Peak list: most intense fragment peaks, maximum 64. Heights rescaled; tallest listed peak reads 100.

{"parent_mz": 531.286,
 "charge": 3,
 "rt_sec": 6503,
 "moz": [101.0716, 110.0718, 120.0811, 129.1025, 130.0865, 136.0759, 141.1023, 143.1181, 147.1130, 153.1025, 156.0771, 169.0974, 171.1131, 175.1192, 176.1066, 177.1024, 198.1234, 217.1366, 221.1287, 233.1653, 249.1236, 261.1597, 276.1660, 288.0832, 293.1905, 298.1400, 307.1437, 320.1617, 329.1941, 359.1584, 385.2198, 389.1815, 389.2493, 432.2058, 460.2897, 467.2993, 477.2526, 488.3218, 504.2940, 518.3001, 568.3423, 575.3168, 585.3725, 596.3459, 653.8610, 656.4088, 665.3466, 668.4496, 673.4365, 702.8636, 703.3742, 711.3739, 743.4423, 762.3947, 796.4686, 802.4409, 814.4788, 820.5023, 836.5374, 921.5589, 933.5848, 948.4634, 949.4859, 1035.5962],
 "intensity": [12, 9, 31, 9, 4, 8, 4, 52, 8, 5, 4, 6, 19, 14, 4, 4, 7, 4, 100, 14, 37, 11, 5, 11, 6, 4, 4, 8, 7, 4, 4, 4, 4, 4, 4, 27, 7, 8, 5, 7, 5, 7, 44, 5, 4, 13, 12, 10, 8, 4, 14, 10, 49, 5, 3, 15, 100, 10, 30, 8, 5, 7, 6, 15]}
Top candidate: AVDDGVNTFK(cam)VLTR (90%)
Mods: carbamidomethylation on K10
Molecular formula: C69H114N20O23
Intensity explained: 27%
Cleavages seen: 11 of 13
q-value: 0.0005
Ion assignments: 143.1181 a2, 120.0811 immonium F, 171.1131 b2, 1035.5962 y8, 175.1192 y1, 656.4088 y5-NH3, 288.0832 internal DDG, 820.5023 y6, 711.3739 y12++, 921.5589 y7, 488.3218 y4, 673.4365 y5, 518.3001 y8++, 276.1660 y2, 596.3459 y10++, 153.1025 b2-H2O, 389.2493 y3, 702.8636 y12-NH3++, 653.8610 y11++

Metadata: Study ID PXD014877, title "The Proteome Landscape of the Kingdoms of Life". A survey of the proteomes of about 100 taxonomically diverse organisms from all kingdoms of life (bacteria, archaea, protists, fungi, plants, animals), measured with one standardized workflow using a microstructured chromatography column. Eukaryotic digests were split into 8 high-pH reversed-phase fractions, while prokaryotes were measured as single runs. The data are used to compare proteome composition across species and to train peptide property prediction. Sample details: organism: Gallus gallus; fraction: high-pH fraction 7. The sample was digested using trypsin. Instrument: Q Exactive, HCD.